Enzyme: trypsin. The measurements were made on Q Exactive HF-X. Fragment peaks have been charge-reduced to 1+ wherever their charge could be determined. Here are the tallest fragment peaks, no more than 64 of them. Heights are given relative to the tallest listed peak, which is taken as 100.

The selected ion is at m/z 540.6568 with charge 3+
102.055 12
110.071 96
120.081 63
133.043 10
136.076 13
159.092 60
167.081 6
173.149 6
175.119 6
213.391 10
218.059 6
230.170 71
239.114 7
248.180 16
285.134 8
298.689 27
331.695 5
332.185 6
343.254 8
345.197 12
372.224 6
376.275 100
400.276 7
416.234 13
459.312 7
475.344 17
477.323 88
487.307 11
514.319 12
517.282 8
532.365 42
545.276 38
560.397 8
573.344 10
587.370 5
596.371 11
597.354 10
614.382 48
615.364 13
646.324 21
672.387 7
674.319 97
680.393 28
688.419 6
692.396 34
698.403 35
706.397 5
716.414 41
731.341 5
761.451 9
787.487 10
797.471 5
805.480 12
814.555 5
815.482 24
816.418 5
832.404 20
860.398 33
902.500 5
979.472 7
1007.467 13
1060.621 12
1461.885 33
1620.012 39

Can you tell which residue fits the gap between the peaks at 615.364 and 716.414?
Here the gap is 101.050, a match for threonine (T) with its residue mass of 101.048.

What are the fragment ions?
ion	m/z
C(cam) immonium	133.043
whole tag	230.170
b1	343.254
y1	376.275
b2	400.276
y2	475.344
b3	514.319
y3	532.365
a4	587.370
b4-H2O	597.354
b4	615.364
a5	688.419
y4	692.396
b5-H2O	698.403
b5	716.414
a6	787.487
b6-H2O	797.471
y5	805.480
b6	815.482

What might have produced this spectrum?
  [+229.1629]-LGNTTVIC[+57.0215]GVK[+229.1629] (0.99)